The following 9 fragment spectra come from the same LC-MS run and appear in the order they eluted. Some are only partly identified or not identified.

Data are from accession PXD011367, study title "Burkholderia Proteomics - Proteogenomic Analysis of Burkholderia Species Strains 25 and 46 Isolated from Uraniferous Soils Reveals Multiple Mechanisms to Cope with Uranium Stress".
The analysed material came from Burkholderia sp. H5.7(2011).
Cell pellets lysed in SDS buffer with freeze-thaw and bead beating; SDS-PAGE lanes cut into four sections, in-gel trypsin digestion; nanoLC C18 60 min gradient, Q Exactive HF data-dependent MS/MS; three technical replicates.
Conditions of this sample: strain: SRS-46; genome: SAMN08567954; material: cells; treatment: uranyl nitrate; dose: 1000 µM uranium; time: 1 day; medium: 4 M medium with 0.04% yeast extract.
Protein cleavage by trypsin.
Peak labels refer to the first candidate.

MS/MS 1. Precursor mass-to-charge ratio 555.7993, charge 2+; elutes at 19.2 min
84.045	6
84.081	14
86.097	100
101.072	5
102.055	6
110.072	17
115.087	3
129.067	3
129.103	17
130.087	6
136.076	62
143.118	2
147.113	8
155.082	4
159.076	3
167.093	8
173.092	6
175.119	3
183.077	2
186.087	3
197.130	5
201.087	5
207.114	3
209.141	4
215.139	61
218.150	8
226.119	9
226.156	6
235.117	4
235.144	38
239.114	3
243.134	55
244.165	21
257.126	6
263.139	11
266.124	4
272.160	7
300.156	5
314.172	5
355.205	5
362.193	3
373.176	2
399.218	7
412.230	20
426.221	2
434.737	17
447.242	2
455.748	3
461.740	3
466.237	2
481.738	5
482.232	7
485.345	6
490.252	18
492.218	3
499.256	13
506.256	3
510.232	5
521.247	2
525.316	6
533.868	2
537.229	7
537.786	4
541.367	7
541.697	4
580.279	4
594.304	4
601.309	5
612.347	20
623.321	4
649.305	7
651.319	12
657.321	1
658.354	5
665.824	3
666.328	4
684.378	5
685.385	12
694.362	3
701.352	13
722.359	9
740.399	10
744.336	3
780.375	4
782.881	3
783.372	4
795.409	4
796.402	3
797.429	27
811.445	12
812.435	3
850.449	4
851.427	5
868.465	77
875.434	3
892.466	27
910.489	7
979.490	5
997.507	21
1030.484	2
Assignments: 147.11 = y1 +K; 218.15 = y2 +A; 412.23 = y3 +H(+57.02); 525.32 = y4 +L; 612.35 = y5 +S; 797.43 = y7 +GQ; 399.22 = y7 2+; 868.47 = y8 +A; 434.74 = y8 2+; 997.51 = y9 +E; 243.13 = b2 +IE; 314.17 = b3 +A; 499.26 = b5 +GQ; 129.10 = y1-H2O; 130.09 = y1-NH3; 362.19 = y6-NH3 2+; 850.45 = y8-H2O; 426.22 = y8-NH3 2+; 979.49 = y9-H2O; 490.25 = y9-H2O 2+; 875.43 = b8-H2O; 215.14 = a2; 129.07 = AG internal; 173.09 = EA-CO internal; 183.08 = EA-H2O internal; 186.09 = GQ internal; 201.09 = EA internal; 257.13 = AGQ internal; 266.12 = H(+57.02)A internal; 84.05 = imm(E-H2O); 84.08 = imm(K-NH3); 86.10 = imm(L/I); 101.07 = imm(Q); 102.06 = imm(E); 110.07 = imm(H)
Interpretation: IEAGQSLH(+57.02)AK (75%) or another sequence or form (25%)
Neutral mass: 1109.584 Da

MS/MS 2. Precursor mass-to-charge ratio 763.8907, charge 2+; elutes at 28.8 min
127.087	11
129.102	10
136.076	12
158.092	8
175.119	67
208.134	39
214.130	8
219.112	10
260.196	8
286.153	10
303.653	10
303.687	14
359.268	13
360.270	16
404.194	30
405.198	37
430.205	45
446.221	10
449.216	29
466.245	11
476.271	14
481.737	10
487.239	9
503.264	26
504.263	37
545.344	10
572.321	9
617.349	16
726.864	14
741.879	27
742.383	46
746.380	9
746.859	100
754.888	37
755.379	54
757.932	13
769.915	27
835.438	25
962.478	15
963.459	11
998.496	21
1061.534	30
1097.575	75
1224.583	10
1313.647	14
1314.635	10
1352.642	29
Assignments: 175.12 = y1 +R; 466.25 = y3 +YQ; 835.44 = y7; 998.50 = y8 +Y; 1097.58 = y9 +V; 1313.65 = y11 +TD; 214.13 = b1 +(+57.02)-R; 430.21 = b3 +TD; 446.22 = b7 2+; 962.48 = b8 +A; 481.74 = b8 2+; 1061.53 = b9 +V; 1224.58 = b10 +Y; 1352.64 = b11 +Q; 158.09 = y1-NH3; 286.15 = y2-NH3; 449.22 = y3-NH3; 754.89 = p-H2O 2+; 755.38 = p-NH3 2+; 136.08 = imm(Y)
Interpretation: (+57.02)-RTDVYAQAVYQR (80%) or another sequence or form (20%)
Neutral mass: 1525.767 Da

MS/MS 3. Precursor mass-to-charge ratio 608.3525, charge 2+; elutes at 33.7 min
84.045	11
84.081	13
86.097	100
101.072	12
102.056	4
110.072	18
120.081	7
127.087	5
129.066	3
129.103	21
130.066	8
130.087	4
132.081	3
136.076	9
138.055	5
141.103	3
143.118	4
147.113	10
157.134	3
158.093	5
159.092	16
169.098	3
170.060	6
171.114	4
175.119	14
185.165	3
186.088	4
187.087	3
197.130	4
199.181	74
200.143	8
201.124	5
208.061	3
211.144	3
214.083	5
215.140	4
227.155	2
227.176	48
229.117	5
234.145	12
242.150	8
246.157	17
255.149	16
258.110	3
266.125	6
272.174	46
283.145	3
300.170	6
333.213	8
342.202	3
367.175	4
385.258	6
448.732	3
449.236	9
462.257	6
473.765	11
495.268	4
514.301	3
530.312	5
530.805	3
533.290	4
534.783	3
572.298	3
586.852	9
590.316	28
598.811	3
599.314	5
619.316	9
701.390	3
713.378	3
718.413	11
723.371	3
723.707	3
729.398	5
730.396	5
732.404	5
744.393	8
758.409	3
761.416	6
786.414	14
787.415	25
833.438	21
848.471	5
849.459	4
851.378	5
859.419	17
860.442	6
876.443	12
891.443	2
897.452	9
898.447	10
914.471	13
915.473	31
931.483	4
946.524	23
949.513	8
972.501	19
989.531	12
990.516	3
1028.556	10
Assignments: 147.11 = y1 +K; 234.15 = y2 +S; 333.21 = y3 +V; 462.26 = y4 +E; 533.29 = y5 +A; 590.32 = y6 +G; 761.42 = y7 +K(+43.01); 876.44 = y8 +D; 989.53 = y9 +I; 495.27 = y9 2+; 227.18 = b2 +LL; 129.10 = y1-H2O; 130.09 = y1-NH3; 744.39 = y7-NH3; 859.42 = y8-NH3; 972.50 = y9-NH3; 199.18 = a2; 258.11 = GAE internal; 342.20 = LID internal; 84.05 = imm(E-H2O); 84.08 = imm(K-NH3); 86.10 = imm(L/I); 102.06 = imm(E)
Interpretation: LLIDK(+43.01)GAEVSK (90%)
Monoisotopic mass: 1214.6871 Da | Cleavages seen: 9 of 10 | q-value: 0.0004 | Neutral mass: 1214.690 Da | Order not shown by the fragments: none

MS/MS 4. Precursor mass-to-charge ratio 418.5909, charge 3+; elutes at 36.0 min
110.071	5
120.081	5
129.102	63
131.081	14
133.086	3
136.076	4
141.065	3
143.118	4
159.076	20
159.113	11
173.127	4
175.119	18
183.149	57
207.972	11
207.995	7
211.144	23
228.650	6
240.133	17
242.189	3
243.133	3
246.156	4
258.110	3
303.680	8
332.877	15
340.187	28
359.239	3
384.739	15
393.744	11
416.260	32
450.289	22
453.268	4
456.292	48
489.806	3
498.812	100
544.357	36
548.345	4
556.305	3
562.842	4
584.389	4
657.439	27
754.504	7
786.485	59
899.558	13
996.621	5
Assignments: no assignments
Interpretation: unknown
Neutral mass: 1252.751 Da

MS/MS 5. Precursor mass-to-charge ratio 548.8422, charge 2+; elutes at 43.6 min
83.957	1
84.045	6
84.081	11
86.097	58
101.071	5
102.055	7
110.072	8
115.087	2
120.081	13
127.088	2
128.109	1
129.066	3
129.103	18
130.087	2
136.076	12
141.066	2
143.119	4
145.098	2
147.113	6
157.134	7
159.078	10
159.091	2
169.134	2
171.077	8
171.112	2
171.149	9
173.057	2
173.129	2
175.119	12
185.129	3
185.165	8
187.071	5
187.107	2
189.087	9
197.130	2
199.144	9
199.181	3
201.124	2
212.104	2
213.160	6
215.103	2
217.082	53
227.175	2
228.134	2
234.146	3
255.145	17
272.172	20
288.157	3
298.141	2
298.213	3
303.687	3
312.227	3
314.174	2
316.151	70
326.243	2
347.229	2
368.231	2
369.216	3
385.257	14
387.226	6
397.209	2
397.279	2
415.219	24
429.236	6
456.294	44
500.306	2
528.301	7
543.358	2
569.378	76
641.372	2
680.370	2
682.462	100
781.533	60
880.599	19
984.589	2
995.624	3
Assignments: no assignments
Interpretation: unidentified
Neutral mass: 1095.670 Da

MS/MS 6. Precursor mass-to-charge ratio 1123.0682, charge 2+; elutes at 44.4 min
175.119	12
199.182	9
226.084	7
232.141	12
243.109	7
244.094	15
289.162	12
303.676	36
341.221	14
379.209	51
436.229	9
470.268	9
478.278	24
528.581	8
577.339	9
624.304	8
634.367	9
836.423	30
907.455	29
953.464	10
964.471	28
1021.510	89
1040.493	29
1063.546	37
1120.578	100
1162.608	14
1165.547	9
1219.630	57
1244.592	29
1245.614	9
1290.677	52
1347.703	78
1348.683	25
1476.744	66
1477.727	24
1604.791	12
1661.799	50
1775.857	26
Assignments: 175.12 = y1 +R; 232.14 = y2 +G; 379.21 = y3 +F; 478.28 = y4 +V; 577.34 = y5 +V; 836.42 = y7 +SD(+57.02); 907.46 = y8 +A; 1021.51 = y9 +N; 1120.58 = y10 +V; 1219.63 = y11 +V; 1290.68 = y12 +A; 1347.70 = y13 +G; 1476.74 = y14 +E; 1604.79 = y15 +Q; 1661.80 = y16 +G; 1775.86 = y17 +N; 341.22 = b3 +LLN; 470.27 = b4 +E; 624.30 = b6-NH3; 199.18 = a2; 226.08 = NE-H2O internal; 244.09 = NE internal
Interpretation: LLNENGQEGAVVNASD(+57.02)VVFGR (70%) or another sequence or form (30%)
Neutral mass: 2244.122 Da

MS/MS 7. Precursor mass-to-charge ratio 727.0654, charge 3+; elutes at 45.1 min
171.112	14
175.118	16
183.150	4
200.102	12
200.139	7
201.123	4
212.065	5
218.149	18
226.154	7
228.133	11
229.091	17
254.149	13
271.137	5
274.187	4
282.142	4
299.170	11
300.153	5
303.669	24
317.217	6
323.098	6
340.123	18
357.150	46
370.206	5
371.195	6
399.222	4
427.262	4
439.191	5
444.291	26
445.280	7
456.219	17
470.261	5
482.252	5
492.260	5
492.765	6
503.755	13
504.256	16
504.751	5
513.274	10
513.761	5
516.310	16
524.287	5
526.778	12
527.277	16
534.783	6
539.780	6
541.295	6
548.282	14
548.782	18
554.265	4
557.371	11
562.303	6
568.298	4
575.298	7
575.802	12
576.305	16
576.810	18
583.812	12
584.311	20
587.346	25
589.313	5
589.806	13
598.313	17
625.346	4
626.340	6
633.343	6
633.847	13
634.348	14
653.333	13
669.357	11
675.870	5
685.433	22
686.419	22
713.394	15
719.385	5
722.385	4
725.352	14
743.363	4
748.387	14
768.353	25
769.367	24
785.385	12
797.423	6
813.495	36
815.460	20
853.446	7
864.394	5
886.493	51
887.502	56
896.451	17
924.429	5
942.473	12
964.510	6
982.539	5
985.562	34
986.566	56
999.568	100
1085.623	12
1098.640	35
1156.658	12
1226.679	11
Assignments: 218.15 = y2 +AK; 317.22 = y3 +V; 445.28 = y4 +Q; 516.31 = y5 +A; 587.35 = y6 +A; 686.42 = y7 +V; 815.46 = y8 +E; 886.49 = y9 +A; 985.56 = y10 +V; 254.15 = b2 +(+43.01)-PL; 524.29 = b4 +NR; 653.33 = b5 +E; 768.35 = b6 +D; 896.45 = b7 +K; 548.28 = b9 2+ +QA; 200.14 = y2-H2O; 201.12 = y2-NH3; 427.26 = y4-H2O; 399.22 = y8-H2O 2+; 633.85 = y13-NH3 2+; 503.76 = b8-H2O 2+; 226.15 = a2; 271.14 = AAQ internal; 282.14 = VAE-H2O internal; 299.17 = QAV internal; 300.15 = VAE internal; 370.21 = VAAQ internal; 513.27 = LNRE internal; 504.26 = b8-H2O 2+ isotope; 548.78 = b9 2+ isotope; 634.35 = y13-NH3 2+ isotope; 887.50 = y9 isotope
Interpretation: (+43.01)-PLNREDKQAVVAEVAAQVAK (80%) or PLNREDK(+43.01)QAVVAEVAAQVAK (5%) or another sequence or form (15%)
Neutral mass: 2178.174 Da

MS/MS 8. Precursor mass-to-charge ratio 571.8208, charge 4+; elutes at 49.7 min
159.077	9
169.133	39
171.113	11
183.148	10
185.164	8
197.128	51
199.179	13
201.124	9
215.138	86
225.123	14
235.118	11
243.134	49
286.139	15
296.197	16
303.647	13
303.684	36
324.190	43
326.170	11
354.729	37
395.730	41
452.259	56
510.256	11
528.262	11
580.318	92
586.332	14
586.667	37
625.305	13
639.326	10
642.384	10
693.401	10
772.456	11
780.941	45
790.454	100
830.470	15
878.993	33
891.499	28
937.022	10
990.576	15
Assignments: 452.26 = y4; 580.32 = y6 +GA; 693.40 = y7 +L; 790.45 = y8 +P; 395.73 = y8 2+; 243.13 = b2 +EL; 528.26 = b5 +VAD; 201.12 = y2-NH3; 225.12 = b2-H2O; 324.19 = b3-H2O; 510.26 = b5-H2O; 639.33 = b12-NH3 2+; 215.14 = a2; 169.13 = PV-CO internal; 171.11 = VA internal; 197.13 = PV internal; 235.12 = PH internal; 286.14 = VAD internal; 296.20 = VVP internal; 326.17 = PVE internal
Interpretation: ELVADPVEEALKVVPLGAPHAK picked at isotope +2 (90%)
Monoisotopic mass: 2281.2682 Da | Cleavages seen: 6 of 21 | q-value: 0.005 | Neutral mass: 2283.254 Da (M+2 peak) | Order not shown by the fragments: E1-L2, V3-D5, P6-V14, G17-A18, P19-K22

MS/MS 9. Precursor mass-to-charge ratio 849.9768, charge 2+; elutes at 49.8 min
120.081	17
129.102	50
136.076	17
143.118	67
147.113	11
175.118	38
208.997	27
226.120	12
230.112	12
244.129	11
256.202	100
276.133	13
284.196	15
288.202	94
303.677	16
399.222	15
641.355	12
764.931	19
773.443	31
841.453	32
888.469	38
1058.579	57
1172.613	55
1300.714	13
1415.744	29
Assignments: 175.12 = y1 +R; 288.20 = y2 +L; 773.44 = y7; 888.47 = y8 +D; 1058.58 = y10 +GI; 1172.61 = y11 +N; 1300.71 = y12 +K; 1415.74 = y13 +D; 284.20 = b2 +(+57.02)-LI; 399.22 = b3 +D; 641.36 = b5 +KN; 143.12 = a1; 256.20 = a2; 841.45 = p-NH3 2+; 244.13 = DK internal
Interpretation: (+57.02)-LIDKNGIDSVLADLR (70%) or another sequence or form (30%)
Neutral mass: 1697.939 Da